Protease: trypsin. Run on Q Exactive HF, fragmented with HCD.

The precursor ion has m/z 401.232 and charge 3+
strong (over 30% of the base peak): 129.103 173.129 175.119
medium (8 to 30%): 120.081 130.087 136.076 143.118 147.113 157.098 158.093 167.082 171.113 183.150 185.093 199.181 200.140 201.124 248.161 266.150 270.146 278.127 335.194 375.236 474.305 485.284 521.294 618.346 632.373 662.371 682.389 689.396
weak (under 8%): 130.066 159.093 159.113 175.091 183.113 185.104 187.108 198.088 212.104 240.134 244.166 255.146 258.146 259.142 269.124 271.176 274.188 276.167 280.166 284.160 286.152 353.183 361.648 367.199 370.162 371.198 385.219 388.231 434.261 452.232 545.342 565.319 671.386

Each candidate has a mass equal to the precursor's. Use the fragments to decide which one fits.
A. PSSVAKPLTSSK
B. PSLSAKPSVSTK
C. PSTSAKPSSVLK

Selected: B, PSLSAKPSVSTK. Compare the matched b and y ions: 4 for A, 7 for B and 2 for C.

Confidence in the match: 99%
Fragment annotation:
y1-H2O: 129.103
y1-NH3: 130.087
y1: 147.113
a2: 157.098
y3-H2O^2: 159.093
b2-H2O: 167.082
b2: 185.093
y2: 248.161
b3-H2O: 280.166
b6-NH3^2: 284.160
y3: 335.194
b4-H2O: 367.199
y4: 434.261
y5: 521.294
y6: 618.346